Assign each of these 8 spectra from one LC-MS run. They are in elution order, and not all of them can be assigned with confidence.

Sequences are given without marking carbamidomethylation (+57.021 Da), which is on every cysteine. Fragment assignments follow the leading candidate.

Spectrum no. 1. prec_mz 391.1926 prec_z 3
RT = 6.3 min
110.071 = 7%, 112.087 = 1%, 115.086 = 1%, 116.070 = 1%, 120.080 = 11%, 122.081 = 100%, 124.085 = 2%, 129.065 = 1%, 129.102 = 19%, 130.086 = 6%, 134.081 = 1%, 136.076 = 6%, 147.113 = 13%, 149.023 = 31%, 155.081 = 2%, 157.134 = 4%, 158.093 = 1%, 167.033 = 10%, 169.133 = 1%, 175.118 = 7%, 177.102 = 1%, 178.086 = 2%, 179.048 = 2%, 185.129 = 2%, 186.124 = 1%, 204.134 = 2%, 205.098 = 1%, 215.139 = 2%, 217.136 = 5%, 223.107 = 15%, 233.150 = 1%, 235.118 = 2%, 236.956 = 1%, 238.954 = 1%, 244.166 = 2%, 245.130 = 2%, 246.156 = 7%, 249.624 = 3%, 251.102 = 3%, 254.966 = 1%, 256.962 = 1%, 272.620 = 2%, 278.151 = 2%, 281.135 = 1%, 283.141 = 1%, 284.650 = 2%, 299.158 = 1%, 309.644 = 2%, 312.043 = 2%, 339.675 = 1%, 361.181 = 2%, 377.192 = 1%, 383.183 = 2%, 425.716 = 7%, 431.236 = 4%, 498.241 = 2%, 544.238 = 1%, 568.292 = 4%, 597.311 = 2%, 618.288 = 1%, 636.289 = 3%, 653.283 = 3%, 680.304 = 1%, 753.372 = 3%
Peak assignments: [(175.118, "y1 +R"), (246.156, "y2 +A"), (431.236, "y4 +GQ"), (568.292, "y5 +H"), (284.650, "y5++"), (753.372, "y7 +GQ"), (377.192, "y7++"), (425.716, "y8++ +P"), (251.102, "b2 +SY"), (158.093, "y1-NH3"), (223.107, "a2"), (110.071, "immonium H"), (112.087, "immonium R-NH3"), (136.076, "immonium Y")]
Rank 1: SYAPGQHGQAR [99%]
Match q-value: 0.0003
Observed mass: 1170.556 Da

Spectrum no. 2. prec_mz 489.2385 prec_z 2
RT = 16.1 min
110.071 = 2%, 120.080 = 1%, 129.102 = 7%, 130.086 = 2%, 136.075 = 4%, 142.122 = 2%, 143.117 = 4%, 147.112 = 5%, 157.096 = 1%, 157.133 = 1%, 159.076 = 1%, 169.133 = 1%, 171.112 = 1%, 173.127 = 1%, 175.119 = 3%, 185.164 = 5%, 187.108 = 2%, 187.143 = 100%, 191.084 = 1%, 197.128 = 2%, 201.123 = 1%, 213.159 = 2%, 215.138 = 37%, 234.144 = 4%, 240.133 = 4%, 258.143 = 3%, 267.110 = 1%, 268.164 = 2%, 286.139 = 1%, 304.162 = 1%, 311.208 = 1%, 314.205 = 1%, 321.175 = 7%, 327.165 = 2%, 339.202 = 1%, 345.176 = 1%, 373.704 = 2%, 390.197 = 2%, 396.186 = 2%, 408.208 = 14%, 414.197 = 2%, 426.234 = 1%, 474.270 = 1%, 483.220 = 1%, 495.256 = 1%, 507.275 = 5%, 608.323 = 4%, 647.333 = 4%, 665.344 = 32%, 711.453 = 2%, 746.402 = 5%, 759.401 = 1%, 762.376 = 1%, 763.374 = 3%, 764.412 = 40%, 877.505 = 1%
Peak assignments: [(175.119, "y1 +R"), (474.270, "y4 +LEG"), (759.401, "y7 +DAV"), (191.084, "a2")]
Rank 1: M[Oxidation]ADAVLEGR [60%] / none of these [40%]
Observed mass: 976.462 Da
Likely interfering peptide: TLVGTVSSSK (2+, m/z 489.78): y1 147.112, b2 215.138, y2 234.144, b3 314.205, y3 321.175, y4 408.208, y5 507.275, y6 608.323, y7 665.344, y8 764.412, y9 877.505

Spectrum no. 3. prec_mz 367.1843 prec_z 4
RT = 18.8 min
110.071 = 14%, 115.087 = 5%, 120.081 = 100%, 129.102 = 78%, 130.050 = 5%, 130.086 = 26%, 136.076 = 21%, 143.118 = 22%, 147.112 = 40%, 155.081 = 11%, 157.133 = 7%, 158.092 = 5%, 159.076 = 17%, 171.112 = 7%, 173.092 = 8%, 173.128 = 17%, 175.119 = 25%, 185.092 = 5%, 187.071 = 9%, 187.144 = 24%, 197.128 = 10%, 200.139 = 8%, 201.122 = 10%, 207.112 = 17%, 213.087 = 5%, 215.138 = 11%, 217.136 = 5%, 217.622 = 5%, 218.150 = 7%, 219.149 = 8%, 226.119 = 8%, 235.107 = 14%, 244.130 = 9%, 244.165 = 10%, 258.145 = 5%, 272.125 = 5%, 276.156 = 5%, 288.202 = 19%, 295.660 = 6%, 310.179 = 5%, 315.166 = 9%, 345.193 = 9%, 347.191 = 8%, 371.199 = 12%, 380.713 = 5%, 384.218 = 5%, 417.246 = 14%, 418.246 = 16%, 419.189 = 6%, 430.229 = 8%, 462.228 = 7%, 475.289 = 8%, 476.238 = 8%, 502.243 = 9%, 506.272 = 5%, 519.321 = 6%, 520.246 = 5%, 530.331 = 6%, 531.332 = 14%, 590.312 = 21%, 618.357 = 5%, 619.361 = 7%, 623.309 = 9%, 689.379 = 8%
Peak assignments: [(147.112, "y1 +K"), (276.156, "y2 +E"), (347.191, "y3 +A"), (475.289, "y4 +K"), (590.312, "y5 +D"), (295.660, "y5++"), (689.379, "y6 +V"), (345.193, "y6++"), (380.713, "y7++ +A"), (200.139, "b2 +AK"), (315.166, "b3 +D"), (462.228, "b4 +F"), (129.102, "y1-H2O"), (130.086, "y1-NH3"), (258.145, "y2-H2O"), (120.081, "immonium F")]
Rank 1: AKDFEDAVDKAEK [99%]
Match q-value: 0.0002
Observed mass: 1464.708 Da

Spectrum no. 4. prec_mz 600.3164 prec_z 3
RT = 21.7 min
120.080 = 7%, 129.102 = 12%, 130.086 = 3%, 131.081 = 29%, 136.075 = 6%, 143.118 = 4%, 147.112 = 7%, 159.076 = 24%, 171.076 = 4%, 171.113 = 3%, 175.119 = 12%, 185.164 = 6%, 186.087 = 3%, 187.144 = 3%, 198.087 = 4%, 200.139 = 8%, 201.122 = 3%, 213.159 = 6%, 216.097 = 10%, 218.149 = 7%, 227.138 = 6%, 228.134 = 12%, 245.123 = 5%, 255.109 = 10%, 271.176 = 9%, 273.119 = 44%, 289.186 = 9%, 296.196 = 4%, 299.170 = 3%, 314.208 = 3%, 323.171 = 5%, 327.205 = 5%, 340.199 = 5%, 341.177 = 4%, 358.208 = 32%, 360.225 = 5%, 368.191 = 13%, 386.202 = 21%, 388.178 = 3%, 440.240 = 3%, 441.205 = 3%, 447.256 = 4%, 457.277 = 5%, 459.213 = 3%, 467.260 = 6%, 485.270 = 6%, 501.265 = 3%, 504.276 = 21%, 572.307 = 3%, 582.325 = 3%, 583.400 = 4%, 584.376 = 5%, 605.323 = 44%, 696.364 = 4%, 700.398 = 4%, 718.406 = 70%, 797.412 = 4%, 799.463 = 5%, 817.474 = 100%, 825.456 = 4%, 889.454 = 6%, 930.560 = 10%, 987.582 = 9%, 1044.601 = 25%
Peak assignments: [(147.112, "y1 +K"), (889.454, "y7"), (696.364, "b8"), (797.412, "b9 +T"), (129.102, "y1-H2O"), (130.086, "y1-NH3"), (327.205, "y3-CH4SO"), (825.456, "y7-CH4SO")]
Rank 1: KPGEAGGVTIDLNRPM[Oxidation]K [60%] / none of these [40%]
Observed mass: 1797.927 Da

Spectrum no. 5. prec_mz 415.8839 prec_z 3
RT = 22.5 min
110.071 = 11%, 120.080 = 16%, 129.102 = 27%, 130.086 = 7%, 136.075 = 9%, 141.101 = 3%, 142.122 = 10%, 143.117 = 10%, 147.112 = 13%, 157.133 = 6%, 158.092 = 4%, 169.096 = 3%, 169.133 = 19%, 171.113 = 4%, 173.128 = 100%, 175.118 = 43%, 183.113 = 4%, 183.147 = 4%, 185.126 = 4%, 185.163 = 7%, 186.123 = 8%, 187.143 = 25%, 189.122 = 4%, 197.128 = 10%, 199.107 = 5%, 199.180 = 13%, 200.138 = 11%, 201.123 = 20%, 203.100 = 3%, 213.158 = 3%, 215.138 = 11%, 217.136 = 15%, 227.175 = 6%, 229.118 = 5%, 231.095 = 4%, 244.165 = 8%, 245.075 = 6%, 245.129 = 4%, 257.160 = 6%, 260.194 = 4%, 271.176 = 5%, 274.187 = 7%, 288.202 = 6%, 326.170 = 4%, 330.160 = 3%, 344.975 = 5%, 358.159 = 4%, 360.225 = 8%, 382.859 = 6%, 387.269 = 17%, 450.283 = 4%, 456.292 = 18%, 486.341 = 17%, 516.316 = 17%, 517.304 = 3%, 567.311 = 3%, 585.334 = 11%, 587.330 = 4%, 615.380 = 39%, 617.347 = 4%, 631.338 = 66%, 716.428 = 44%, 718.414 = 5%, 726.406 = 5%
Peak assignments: [(175.118, "y1 +R"), (450.283, "y3 +FK"), (382.859, "y9+++"), (197.128, "b2 +VP"), (326.170, "b3 +E"), (158.092, "y1-NH3"), (169.133, "a2"), (110.071, "immonium H"), (120.080, "immonium F")]
Rank 1: VPEDFAHFKR [90%]
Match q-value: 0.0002
Observed mass: 1244.630 Da

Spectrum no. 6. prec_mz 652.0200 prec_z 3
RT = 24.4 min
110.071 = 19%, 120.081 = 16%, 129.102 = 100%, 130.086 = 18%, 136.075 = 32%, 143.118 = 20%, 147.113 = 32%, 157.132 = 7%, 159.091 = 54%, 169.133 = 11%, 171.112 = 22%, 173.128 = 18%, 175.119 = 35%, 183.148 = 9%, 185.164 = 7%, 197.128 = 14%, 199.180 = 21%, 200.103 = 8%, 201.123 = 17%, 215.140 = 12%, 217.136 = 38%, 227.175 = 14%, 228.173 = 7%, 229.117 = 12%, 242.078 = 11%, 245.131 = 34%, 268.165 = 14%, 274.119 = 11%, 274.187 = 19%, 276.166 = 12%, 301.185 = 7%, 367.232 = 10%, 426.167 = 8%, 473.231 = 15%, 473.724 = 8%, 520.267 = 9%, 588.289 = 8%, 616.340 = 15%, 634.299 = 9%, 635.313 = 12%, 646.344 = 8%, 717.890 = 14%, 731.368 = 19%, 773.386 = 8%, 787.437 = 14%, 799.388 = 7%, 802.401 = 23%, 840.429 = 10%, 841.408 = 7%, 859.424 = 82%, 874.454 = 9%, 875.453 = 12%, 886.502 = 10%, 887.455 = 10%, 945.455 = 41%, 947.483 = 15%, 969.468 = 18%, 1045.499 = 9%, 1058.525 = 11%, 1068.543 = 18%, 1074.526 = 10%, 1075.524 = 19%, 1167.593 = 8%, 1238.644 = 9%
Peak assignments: [(147.113, "y1 +K"), (646.344, "y6"), (840.429, "y8 +GH"), (969.468, "y9 +E"), (1068.543, "y10 +V"), (1167.593, "y11 +V"), (1238.644, "y12 +A"), (717.890, "y14++ +PV"), (228.173, "b2 +KV"), (520.267, "b4 +EY"), (787.437, "b7 +PVA"), (886.502, "b8 +V"), (129.102, "y1-H2O"), (130.086, "y1-NH3"), (201.123, "y4-NH3++"), (268.165, "internal PVA"), (367.232, "internal PVAV"), (110.071, "immonium H"), (136.075, "immonium Y")]
Rank 1: KVEYPVAVVEGHNNATVK [99%]
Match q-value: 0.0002
Observed mass: 1953.038 Da

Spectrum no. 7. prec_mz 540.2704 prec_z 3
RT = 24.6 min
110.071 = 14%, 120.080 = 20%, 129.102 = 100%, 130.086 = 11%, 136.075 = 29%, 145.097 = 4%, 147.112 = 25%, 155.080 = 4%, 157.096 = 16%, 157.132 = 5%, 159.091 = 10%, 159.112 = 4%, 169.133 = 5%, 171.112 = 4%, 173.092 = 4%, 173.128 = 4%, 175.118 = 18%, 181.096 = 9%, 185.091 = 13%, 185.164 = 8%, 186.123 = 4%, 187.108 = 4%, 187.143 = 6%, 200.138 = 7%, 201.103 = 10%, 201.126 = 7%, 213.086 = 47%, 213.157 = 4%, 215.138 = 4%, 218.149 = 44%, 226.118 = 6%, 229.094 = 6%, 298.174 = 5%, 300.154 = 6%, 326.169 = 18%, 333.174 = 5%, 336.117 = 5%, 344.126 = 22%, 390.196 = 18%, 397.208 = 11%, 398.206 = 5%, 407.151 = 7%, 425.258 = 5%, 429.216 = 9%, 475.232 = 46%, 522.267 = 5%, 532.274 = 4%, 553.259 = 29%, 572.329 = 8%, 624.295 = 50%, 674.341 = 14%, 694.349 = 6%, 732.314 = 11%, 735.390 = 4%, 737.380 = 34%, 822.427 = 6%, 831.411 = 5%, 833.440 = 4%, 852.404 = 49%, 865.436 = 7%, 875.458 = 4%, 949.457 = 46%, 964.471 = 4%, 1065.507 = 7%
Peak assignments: [(175.118, "y1 +R"), (425.258, "y3 +LH"), (572.329, "y4 +F"), (735.390, "y5 +Y"), (822.427, "y6 +S"), (1065.507, "y8 +DQ"), (674.341, "y11++ +PGK"), (157.096, "b2 +GV"), (129.102, "a2"), (110.071, "immonium H"), (120.080, "immonium F"), (136.075, "immonium Y")]
Rank 1: GVDPGKDQSYFLHR [99%]
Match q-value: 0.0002
Observed mass: 1617.789 Da

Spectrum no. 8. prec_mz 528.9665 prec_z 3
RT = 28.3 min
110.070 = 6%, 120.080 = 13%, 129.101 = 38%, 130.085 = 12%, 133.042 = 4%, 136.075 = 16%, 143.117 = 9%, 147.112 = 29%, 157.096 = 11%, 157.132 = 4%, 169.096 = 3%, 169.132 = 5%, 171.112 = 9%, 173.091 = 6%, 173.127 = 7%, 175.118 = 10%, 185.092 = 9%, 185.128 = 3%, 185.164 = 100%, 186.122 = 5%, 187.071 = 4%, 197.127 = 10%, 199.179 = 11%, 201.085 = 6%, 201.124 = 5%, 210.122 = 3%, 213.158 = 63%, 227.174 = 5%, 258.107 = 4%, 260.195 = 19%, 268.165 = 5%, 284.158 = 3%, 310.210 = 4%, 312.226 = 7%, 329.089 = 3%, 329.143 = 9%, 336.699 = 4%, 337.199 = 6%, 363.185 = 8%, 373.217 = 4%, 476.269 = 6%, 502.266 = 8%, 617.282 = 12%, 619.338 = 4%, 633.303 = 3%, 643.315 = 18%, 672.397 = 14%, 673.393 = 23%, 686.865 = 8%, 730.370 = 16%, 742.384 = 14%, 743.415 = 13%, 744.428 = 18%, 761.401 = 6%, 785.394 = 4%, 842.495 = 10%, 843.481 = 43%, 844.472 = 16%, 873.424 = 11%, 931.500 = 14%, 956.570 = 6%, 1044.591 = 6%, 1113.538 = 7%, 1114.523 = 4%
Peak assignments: [(147.112, "y1 +K"), (260.195, "y2 +I"), (633.303, "y5 +EED"), (761.401, "y6 +K"), (931.500, "y8 +GI"), (1044.591, "y9 +L"), (686.865, "y12++ +AEQ"), (213.158, "b2 +IV"), (129.101, "y1-H2O"), (130.085, "y1-NH3"), (185.164, "a2"), (329.143, "internal AEQ")]
Rank 1: IVAEQLGIKEEDIK [99%]
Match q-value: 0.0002
Observed mass: 1583.878 Da

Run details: Recorded for this sample: organism: human gut metagenome; material: feces (ex vivo cultured gut microbiota). Proteins were subjected to digestion with trypsin. Measured on Orbitrap Exploris 480 (HCD).